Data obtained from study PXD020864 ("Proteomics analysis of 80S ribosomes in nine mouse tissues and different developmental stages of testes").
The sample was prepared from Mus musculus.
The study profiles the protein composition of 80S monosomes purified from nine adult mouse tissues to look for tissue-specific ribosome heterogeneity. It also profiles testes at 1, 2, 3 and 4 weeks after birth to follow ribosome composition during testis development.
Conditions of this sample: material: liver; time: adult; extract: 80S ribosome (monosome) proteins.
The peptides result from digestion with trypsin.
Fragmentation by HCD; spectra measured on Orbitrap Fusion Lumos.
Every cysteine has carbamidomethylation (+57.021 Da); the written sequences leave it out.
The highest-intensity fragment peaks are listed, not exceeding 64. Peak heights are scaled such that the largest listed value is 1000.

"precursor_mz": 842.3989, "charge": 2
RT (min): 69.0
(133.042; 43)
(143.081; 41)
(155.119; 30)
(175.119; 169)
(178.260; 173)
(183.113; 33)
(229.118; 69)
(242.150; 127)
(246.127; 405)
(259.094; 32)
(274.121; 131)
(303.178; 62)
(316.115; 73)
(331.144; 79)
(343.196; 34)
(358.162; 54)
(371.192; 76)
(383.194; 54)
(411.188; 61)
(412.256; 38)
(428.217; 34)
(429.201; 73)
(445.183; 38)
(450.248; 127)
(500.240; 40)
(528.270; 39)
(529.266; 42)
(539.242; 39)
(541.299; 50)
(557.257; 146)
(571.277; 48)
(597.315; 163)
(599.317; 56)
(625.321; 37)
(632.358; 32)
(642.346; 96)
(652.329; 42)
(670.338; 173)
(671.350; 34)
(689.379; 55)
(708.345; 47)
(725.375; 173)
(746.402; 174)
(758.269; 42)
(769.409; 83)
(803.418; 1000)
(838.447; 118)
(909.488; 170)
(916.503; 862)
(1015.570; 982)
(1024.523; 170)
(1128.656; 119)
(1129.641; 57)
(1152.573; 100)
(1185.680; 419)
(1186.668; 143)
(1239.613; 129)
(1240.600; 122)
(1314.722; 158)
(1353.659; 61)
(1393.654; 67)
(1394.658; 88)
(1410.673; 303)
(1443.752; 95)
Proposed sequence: CLGNSQDALQFFQR [99%]
Calculated monoisotopic mass: 1682.7835 Da
Error: -0.1 ppm
Matched intensity: 31%
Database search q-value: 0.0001
From protein: Tetratricopeptide repeat protein 39C (Ttc39c, Q8VE09)
Position in protein: 494-507
Observed mass: 1682.783 Da
Order taken from the database: C1-L2
Ion assignments:
ion	m/z
a1	133.042
y1	175.119
a2	246.127
b2	274.121
y2	303.178
b3	331.144
int. QDAL	428.217
b4	445.183
y3	450.248
y4	597.315
y5-NH3	708.345
y5	725.375
b7-NH3	758.269
y6	838.447
y7	909.488
y8	1024.523
y9	1152.573
y10	1239.613
y11	1353.659
y12-NH3	1393.654
y12-NH3 iso1	1394.658
y12	1410.673